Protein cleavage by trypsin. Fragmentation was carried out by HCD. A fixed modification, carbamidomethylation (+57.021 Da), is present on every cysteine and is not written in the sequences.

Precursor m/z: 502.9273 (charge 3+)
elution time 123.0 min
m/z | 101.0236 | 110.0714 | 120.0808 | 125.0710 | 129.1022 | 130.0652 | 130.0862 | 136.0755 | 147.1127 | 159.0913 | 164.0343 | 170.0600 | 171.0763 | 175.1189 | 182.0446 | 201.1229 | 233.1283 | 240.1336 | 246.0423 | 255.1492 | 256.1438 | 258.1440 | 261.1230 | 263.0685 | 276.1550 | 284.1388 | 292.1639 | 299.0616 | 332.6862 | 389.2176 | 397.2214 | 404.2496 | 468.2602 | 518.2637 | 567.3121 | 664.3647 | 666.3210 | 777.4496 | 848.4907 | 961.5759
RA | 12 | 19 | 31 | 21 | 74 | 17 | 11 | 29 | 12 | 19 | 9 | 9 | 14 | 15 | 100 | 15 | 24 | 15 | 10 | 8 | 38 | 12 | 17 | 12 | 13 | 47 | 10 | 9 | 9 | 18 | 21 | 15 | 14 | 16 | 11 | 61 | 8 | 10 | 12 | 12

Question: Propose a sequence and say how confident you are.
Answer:
- DM[Oxidation]PWLALPYKEK 99%

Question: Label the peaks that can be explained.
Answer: y1-H2O+ (129.10), y1-NH3+ (130.09), Imm-Y (136.08), y1+ (147.11), Imm-W (159.09), y2-H2O+ (258.14), b2+ (263.07), y2+ (276.16), y5++ (332.69), internal-PYK (389.22), internal-PWL (397.22), y3+ (404.25), internal-PWLA (468.26), internal-PYKE (518.26), y4+ (567.31), y5+ (664.36), b6-CH4SO+ (666.32), y6+ (777.45), y7+ (848.49), y8+ (961.58)

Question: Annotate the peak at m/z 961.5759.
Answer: The ion observed at m/z 961.5759 is y8+. It represents the last 8 residues (LALPYKEK), charge 1+.

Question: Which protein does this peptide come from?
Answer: Nucleoredoxin (NXN, Q6DKJ4), residues 106 to 117.

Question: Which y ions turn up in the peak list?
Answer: y1, y2, y3, y4, y5, y6, y7 and y8.